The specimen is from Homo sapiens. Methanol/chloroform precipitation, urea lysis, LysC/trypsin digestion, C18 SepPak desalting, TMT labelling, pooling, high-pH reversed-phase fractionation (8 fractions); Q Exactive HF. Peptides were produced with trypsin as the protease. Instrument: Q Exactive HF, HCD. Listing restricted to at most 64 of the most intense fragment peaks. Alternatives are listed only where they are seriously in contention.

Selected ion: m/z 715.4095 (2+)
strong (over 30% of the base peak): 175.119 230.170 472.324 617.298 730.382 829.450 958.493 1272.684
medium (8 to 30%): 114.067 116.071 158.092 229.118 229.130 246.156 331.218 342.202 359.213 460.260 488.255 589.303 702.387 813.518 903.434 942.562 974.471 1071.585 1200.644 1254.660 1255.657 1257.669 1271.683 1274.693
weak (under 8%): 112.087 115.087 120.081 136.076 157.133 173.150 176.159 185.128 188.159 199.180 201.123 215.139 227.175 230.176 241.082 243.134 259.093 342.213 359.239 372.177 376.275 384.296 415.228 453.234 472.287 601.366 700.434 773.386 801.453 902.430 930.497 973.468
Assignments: y1+ +R (175.119), y2+ +A (246.156), y3+ +L (359.239), y4+ +L (472.324), y5+ +E (601.366), y6+ +V (700.434), y7+ +L (813.518), y8+ +E (942.562), b1+ +(tmt)-E (359.213), b2+ +E (488.255), b3+ +E (617.298), b4+ +L (730.382), b5+ +V (829.450), b6+ +E (958.493), b7+ +L (1071.585), y1-NH3+ (158.092), y2-NH3+ (229.130), y3-NH3+ (342.213), a1+ (331.218), a2+ (460.260), a3+ (589.303), a4+ (702.387), a5+ (801.453), a6+ (930.497), internal LA-CO (157.133), internal LA (185.128), internal LL-CO (199.180), internal VE-CO (201.123), internal EL-CO (215.139), internal LL (227.175), internal VE (229.118), internal EE-H2O (241.082), internal EL (243.134), internal EE (259.093), internal ELV (342.202), internal EEL (372.177), imm(R-NH3) (112.087), whole tag (230.170)
Possible identities:
* (tmt)-EEELVELLAR, high
PTMs: a TMT 6/10/11-plex tag on the N-terminus; Formula: C60[13C]4H109N14[15N]O21; Precursor mass error: +1.2 ppm; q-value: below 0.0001; Species: Homo sapiens; Stretches of unproven order: none